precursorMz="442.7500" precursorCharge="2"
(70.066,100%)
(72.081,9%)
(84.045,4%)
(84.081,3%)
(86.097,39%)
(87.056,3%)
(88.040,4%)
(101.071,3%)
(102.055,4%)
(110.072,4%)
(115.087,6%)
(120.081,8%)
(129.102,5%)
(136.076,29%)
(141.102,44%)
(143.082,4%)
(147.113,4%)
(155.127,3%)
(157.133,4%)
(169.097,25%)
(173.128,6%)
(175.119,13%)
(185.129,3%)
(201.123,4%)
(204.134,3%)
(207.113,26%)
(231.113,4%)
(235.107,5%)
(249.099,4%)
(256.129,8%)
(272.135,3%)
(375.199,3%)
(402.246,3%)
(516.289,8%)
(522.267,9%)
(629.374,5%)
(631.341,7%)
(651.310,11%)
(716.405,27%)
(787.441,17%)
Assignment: PASLNLNR
Conf.: 99%
Runners-up: none found
PTMs: none
Error: -2.4 ppm
Bond coverage: 6 of 7
From protein: Dedicator of cytokinesis protein 7 (DOCK7, Q96N67)
Taxon: Homo sapiens
Neutral mass: 883.485 Da
Fragment matches:
70.07: imm(P)
86.10: imm(L/I)
87.06: imm(N)
141.10: a2
169.10: b2
173.13: internal SL-CO
175.12: y1
201.12: internal SL
256.13: b3
272.14: y2-NH3
402.25: y3
516.29: y4
629.37: y5
716.41: y6
787.44: y7

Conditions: The material is from Homo sapiens. Experimental condition: material: cultured cells; fraction: HILIC fraction 8. The protein sample was treated with trypsin for digestion. MS2 fragmentation method: HCD.